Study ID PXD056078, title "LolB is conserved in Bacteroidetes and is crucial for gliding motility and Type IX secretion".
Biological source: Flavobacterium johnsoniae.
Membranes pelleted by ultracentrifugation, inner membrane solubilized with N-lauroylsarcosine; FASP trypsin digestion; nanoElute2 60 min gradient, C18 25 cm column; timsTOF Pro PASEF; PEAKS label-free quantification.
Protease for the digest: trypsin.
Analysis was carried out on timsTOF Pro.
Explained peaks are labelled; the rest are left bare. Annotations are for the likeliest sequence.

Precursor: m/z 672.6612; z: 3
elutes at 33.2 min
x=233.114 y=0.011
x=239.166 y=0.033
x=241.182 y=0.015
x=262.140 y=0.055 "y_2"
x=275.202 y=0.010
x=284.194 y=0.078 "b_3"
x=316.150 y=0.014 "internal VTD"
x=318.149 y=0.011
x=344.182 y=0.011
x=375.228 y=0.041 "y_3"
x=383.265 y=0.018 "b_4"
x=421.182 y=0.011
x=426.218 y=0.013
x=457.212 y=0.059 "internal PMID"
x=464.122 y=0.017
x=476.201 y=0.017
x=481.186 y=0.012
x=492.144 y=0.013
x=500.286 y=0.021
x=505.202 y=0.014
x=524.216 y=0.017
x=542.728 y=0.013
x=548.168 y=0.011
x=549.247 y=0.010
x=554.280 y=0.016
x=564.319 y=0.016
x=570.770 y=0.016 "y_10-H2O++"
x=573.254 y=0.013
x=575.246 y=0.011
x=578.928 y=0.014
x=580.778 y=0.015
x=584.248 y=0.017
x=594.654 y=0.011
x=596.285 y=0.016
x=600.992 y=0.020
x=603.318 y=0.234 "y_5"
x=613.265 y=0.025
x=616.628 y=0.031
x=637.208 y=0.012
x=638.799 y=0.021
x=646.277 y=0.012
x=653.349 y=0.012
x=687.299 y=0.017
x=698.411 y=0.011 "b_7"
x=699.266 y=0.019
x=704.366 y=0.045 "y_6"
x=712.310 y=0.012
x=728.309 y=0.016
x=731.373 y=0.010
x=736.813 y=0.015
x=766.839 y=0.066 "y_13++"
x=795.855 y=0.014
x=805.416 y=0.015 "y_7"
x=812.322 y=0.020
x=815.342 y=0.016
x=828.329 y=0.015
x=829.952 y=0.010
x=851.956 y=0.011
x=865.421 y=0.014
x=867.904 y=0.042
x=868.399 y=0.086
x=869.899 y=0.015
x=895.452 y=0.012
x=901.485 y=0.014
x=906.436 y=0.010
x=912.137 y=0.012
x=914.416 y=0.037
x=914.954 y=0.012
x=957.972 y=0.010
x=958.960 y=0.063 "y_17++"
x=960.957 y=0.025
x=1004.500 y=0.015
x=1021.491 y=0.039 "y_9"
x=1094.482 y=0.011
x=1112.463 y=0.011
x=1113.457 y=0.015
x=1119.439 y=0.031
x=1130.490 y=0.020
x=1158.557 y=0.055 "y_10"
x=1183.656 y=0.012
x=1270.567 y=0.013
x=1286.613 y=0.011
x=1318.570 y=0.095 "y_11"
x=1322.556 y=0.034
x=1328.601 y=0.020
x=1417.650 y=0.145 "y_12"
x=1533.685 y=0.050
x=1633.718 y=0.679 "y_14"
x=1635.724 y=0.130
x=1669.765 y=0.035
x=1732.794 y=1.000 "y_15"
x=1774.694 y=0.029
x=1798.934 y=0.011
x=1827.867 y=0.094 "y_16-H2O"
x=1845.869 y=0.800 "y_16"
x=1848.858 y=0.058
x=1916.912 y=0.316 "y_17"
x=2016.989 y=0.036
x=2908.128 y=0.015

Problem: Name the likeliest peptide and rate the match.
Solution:
1) VAIVTDVC(+57.02)HDTTTPMIDK (prob. 0.99)

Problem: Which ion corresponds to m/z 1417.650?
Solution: The ion at m/z 1417.650 is y_12, corresponding to the last 12 residues (VCHDTTTPMIDK), charge 1+.

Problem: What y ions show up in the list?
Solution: y2, y3, y5, y6, y7, y9, y10, y11, y12, y13, y14, y15, y16 and y17.